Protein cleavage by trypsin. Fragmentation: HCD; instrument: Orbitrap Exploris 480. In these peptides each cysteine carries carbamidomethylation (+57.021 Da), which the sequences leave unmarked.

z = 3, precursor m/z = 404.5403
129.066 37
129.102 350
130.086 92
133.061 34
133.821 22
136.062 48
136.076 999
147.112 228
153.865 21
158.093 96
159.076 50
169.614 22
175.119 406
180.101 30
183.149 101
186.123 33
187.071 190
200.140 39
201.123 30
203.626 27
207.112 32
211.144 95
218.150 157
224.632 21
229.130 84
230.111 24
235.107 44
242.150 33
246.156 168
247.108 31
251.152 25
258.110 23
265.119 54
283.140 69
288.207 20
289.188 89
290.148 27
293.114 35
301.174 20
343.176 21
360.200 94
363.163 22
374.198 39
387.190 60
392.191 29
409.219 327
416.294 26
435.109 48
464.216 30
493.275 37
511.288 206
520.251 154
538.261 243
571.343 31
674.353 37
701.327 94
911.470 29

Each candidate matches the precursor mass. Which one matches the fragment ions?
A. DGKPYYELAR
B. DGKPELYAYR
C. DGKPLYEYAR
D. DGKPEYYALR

Answer C: DGKPLYEYAR. Compare the matched b and y ions: 3 for A, 3 for B, 8 for C and 3 for D.

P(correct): 0.99
Identified fragments: 136.08 [imm Y]; 158.09 [y1-NH3]; 175.12 [y1]; 183.15 [int PL-CO]; 186.12 [int GK]; 207.11 [int YA-CO]; 211.14 [int PL]; 229.13 [y2-NH3]; 235.11 [int YA]; 246.16 [y2]; 265.12 [int YE-CO]; 283.14 [b3-H2O]; 293.11 [int YE]; 392.19 [y3-NH3]; 409.22 [y3]; 493.28 [b5-H2O]; 511.29 [b5]; 520.25 [y4-H2O]; 538.26 [y4]; 674.35 [b6]; 701.33 [y5]; 911.47 [y7]